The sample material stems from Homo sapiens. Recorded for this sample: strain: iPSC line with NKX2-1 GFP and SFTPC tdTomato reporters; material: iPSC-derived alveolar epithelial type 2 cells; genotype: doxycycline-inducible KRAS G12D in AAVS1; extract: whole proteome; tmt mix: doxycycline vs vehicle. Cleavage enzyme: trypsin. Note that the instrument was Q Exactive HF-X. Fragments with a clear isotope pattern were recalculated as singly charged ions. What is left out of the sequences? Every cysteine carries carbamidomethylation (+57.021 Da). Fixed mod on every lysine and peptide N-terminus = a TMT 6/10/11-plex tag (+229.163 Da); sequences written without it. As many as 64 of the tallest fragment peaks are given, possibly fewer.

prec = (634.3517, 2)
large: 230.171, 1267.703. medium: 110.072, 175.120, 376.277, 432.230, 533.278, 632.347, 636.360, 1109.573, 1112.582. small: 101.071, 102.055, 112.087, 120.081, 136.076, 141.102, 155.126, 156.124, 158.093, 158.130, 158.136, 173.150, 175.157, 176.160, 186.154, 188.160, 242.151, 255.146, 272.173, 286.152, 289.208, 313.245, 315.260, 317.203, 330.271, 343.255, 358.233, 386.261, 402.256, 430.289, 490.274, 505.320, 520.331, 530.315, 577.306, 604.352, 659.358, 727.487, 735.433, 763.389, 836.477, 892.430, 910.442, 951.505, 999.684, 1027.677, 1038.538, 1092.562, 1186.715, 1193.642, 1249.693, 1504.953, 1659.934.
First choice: SDTVMEK
Chance of being right: 0.99
Lower-ranked matches: none close
Precursor error: -0.5 ppm | Intensity explained: 55% | Bonds covered: 6 of 6 | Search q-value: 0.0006 | Source protein: Abasic site processing protein HMCES (HMCES, Q96FZ2) | Protein positions: 99-105 | Species: Homo sapiens
Ion assignments: 102.055 -> imm(E), 230.171 -> cleaved tag, 289.208 -> a1, 317.203 -> b1, 376.277 -> y1, 432.230 -> b2, 505.320 -> y2, 533.278 -> b3, 604.352 -> a4, 632.347 -> b4, 636.360 -> y3, 735.433 -> y4, 763.389 -> b5, 836.477 -> y5, 892.430 -> b6, 951.505 -> y6, 1267.703 -> parent